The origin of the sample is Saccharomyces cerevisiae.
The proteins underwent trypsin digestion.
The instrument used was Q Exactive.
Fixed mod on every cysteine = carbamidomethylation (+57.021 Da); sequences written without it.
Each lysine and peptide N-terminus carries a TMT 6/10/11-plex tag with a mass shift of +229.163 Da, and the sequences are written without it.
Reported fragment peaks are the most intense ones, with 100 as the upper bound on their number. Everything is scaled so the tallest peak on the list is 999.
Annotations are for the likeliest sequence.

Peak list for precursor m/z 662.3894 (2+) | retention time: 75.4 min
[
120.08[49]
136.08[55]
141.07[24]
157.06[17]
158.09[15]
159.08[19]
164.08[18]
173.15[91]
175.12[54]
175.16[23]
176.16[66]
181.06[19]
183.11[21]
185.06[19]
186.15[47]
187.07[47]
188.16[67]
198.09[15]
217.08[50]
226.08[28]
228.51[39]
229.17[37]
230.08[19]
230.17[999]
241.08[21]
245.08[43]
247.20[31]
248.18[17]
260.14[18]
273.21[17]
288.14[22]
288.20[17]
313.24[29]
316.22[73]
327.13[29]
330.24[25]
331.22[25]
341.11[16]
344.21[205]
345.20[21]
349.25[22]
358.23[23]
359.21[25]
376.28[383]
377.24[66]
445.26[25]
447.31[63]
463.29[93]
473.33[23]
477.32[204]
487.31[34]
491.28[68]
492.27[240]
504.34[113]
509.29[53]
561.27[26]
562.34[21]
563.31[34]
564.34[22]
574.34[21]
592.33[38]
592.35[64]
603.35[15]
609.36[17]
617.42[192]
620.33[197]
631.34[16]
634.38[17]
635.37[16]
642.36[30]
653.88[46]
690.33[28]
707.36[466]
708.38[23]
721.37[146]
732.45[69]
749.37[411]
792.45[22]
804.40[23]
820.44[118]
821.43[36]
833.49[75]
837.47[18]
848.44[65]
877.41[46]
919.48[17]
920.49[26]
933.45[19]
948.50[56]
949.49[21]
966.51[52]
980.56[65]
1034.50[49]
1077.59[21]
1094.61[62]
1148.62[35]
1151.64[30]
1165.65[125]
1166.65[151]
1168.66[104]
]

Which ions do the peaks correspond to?
376.28 y1+ +K | 504.34 y2+ +Q | 617.42 y3+ +I | 732.45 y4+ +D | 833.49 y5+ +T | 980.56 y6+ +F | 344.21 b1+ +N | 491.28 b2+ +F | 592.33 b3+ +T | 707.36 b4+ +D | 820.44 b5+ +I | 948.50 b6+ +Q | 487.31 y2-NH3+ | 690.33 b4-NH3+ | 316.22 a1+ | 463.29 a2+ | 564.34 a3+ | 792.45 a5+ | 653.88 precursor-NH3++ | 120.08 Imm-F | 230.17 whole tag

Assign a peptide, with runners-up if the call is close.
NFTDIQK - near certain

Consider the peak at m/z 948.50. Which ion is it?
That's b6+ at m/z 948.50, in other words the first 6 residues (NFTDIQ), charge 1+.

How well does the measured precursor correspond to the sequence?
The calculated m/z equals 662.3873; accordingly, the error equals +3.2 ppm.

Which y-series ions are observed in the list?
y1, y2, y3, y4, y5 and y6.

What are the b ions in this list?
b1, b2, b3, b4, b5 and b6.